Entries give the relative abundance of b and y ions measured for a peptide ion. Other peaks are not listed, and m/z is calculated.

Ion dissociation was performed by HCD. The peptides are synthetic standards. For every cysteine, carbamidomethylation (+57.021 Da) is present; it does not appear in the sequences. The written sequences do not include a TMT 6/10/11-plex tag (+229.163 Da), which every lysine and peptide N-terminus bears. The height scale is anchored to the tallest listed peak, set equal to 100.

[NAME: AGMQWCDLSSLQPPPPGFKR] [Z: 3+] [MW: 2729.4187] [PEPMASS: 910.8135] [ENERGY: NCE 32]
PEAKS
175.1190|7 "y1"
301.2073|5 "b1"
358.2288|4 "b2"
465.7898|12 "y6(2+)"
489.2693|8 "b3"
514.3162|26 "y7(2+)"
562.8425|100 "y8(2+)"
617.3278|24 "b4"
626.8718|5 "y9(2+)"
683.4139|2 "y10(2+)"
726.9299|4 "y11(2+)"
770.4459|2 "y12(2+)"
803.4072|15 "b5"
826.9879|5 "y13(2+)"
833.5195|5 "y5"
930.5723|15 "y6"
963.4378|10 "b6"
1027.6250|26 "y7"
1078.4647|24 "b7"
1124.6777|53 "y8"
1191.5488|7 "b8"
1252.7363|4 "y9"
1278.5808|5 "b9"
1365.6129|4 "b10"
1478.6969|3 "b11"
1606.7555|5 "b12"

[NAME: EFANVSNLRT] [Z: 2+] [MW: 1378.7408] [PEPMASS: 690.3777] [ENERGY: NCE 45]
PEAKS
120.0655|4 "y1"
276.1666|10 "y2"
359.2128|66 "b1"
389.2507|7 "y3"
503.2936|3 "y4"
506.2812|48 "b2"
577.3184|50 "b3"
590.3256|8 "y5"
630.8485|3 "b9(2+)"
689.3940|4 "y6"
691.3613|100 "b4"
790.4297|21 "b5"
803.4370|4 "y7"
874.4741|9 "y8"
877.4617|14 "b6"
991.5046|8 "b7"
1021.5425|9 "y9"

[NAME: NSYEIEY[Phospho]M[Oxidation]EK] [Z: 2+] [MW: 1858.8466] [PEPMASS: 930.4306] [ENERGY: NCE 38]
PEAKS
344.2131|58 "b1"
376.2757|74 "y1"
431.2452|51 "b2"
505.3183|28 "y2"
594.3085|38 "b3"
652.3537|3 "y3"
723.3511|100 "b4"
836.4351|40 "b5"
895.3834|5 "y4"
965.4777|43 "b6"
1137.5100|4 "y6"
1208.5074|17 "b7"
1484.5854|3 "b9"

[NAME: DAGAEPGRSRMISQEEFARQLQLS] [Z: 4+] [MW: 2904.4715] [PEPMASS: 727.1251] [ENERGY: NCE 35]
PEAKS
106.0499|14 "y1"
219.1339|11 "y2"
345.1971|51 "b1"
409.5528|14 "b10(3+)"
416.2343|9 "b2"
473.2557|29 "b3"
544.2928|63 "b4"
562.6245|11 "b14(3+)"
648.6530|29 "b16(3+)"
673.3354|100 "b5"
697.6757|14 "b17(3+)"
721.3548|14 "b18(3+)"
745.0551|69 "y19(3+)"
773.3885|11 "b19(3+)"
853.7693|14 "b21(3+)"
854.4345|17 "y23(3+)"
918.4753|9 "y15(2+)"
962.5418|14 "y8"
1091.5844|14 "y9"

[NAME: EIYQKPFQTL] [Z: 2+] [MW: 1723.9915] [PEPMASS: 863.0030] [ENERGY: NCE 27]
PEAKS
359.2128|29 "b1"
472.2969|29 "b2"
560.8420|58 "b5(2+)"
605.3293|33 "y5"
635.3602|17 "b3"
682.9026|25 "b7(2+)"
746.9318|100 "b8(2+)"
763.4188|17 "b4"
797.4557|75 "b9(2+)"
962.5872|17 "y6"
1090.6458|8 "y7"
1120.6766|33 "b5"
1253.7091|17 "y8"
1366.7932|12 "y9"

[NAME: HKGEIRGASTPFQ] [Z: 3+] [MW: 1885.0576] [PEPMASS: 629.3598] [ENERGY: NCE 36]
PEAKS
147.0764|100 "y1"
294.1448|24 "y2"
362.7471|8 "b2(2+)"
367.2291|11 "b1"
391.1976|33 "y3"
391.2579|3 "b3(2+)"
455.7792|17 "b4(2+)"
492.2453|3 "y4"
512.3212|4 "b5(2+)"
590.3718|9 "b6(2+)"
618.8825|2 "b7(2+)"
654.4011|6 "b8(2+)"
697.9171|19 "b9(2+)"
748.4409|59 "b10(2+)"
760.4252|10 "y12(2+)"
796.9673|10 "b11(2+)"
870.5015|40 "b12(2+)"
910.5511|5 "b4"
976.5211|5 "y9"
1162.5851|3 "y11"

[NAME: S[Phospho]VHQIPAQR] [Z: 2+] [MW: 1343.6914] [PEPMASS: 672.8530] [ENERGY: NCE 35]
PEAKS
175.1190|71 "y1"
381.1809|4 "b4(2+)"
397.1686|34 "b1"
425.2381|9 "y7(2+)"
437.7229|6 "b5(2+)"
471.2674|100 "y4"
584.3515|37 "y5"
712.4100|33 "y6"
761.3545|18 "b4"
849.4689|43 "y7"
874.4385|16 "b5"
948.5374|27 "y8"

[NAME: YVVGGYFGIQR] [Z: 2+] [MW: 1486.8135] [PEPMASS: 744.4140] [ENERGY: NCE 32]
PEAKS
175.1190|43 "y1"
303.1775|6 "y2"
393.2336|87 "b1"
416.2616|2 "y3"
473.2831|7 "y4"
492.3019|77 "b2"
591.3704|48 "b3"
620.3515|9 "y5"
648.3918|15 "b4"
705.4133|31 "b5"
783.4148|7 "y6"
868.4766|60 "b6"
897.4577|86 "y8"
996.5261|100 "y9"
1015.5450|24 "b7"
1072.5665|69 "b8"
1095.5946|99 "y10"
1185.6505|32 "b9"
1313.7091|24 "b10"

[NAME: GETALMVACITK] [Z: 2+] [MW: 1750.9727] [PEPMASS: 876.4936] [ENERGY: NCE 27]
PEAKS
287.1917|9 "b1"
376.2757|69 "y1"
416.2343|46 "b2"
477.3234|68 "y2"
517.2819|34 "b3"
588.3190|58 "b4"
590.4075|22 "y3"
701.4031|70 "b5"
750.4381|47 "y4"
821.4752|100 "y5"
832.4436|82 "b6"
920.5436|59 "y6"
931.5120|69 "b7"
1002.5491|40 "b8"
1051.5841|45 "y7"
1162.5798|16 "b9"
1164.6682|21 "y8"
1235.7053|15 "y9"
1275.6638|11 "b10"
1336.7531|13 "y10"
1376.7115|13 "b11"

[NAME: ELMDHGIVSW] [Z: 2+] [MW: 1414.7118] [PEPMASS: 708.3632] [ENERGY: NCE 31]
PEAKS
205.0972|2 "y1"
292.1292|4 "y2"
428.2152|18 "b5(2+)"
456.7260|100 "b6(2+)"
472.2969|1 "b2"
513.2680|33 "b7(2+)"
562.8022|15 "b8(2+)"
603.3373|2 "b3"
606.3182|6 "b9(2+)"
718.3643|15 "b4"
855.4232|5 "b5"
912.4446|6 "b6"
1025.5287|4 "b7"
1124.5972|1 "b8"

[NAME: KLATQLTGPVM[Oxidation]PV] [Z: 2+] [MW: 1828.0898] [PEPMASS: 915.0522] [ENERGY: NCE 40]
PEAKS
215.1390|84 "y2"
362.1744|18 "y3"
557.3734|64 "b6(2+)"
587.4281|50 "b1"
607.8973|52 "b7(2+)"
636.4080|100 "b8(2+)"
684.9344|12 "b9(2+)"
700.5121|24 "b2"
734.4686|9 "b10(2+)"
771.5493|25 "b3"
872.5970|19 "b4"
1000.6555|45 "b5"
1113.7396|22 "b6"
1214.7872|12 "b7"
1271.8087|18 "b8"
1368.8615|2 "b9"
1467.9299|3 "b10"

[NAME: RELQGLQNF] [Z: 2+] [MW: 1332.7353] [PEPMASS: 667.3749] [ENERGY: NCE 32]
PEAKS
166.0863|11 "y1"
280.1292|16 "y2"
378.7319|9 "b4(2+)"
386.2713|7 "b1"
407.2426|12 "b5(2+)"
408.1878|6 "y3"
463.7847|24 "b6(2+)"
515.3139|10 "b2"
521.2719|2 "y4"
527.8140|100 "b7(2+)"
584.8354|99 "b8(2+)"
628.3979|11 "b3"
706.3519|2 "y6"
756.4565|15 "b4"
813.4780|19 "b5"
926.5621|42 "b6"
1054.6206|35 "b7"
1168.6636|5 "b8"